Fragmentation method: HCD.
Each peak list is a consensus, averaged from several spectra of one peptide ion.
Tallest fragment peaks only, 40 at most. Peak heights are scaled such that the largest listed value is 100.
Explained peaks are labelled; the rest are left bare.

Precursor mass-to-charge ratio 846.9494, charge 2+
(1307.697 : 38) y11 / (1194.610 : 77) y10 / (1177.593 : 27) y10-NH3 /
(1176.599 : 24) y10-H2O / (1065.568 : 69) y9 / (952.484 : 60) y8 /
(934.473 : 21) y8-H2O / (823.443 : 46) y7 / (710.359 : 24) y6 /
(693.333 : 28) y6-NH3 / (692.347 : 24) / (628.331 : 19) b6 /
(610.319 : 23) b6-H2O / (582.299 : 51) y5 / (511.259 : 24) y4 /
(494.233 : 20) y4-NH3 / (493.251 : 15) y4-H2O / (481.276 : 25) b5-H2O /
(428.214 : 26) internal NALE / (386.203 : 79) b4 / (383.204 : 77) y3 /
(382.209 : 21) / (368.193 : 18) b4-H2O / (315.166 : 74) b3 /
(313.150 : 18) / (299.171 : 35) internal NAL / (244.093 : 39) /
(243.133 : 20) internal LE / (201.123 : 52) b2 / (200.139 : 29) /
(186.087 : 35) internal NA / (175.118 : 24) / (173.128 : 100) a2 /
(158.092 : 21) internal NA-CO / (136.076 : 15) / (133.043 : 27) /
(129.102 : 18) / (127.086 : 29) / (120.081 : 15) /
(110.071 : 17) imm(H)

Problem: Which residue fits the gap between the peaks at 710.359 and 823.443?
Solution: Measured gap 113.084 versus residue mass 113.084: a match to leucine or isoleucine (L/I).

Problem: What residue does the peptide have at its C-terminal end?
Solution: Residue: leucine or isoleucine (L/I).

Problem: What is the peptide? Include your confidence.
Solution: TVNALEIELQAQHNL (0.99)

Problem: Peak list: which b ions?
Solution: b2, b3, b4 and b6.

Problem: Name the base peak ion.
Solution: The peak at m/z 173.128 comes from a2, that is, the first 2 residues (TV), charge 1+, minus CO.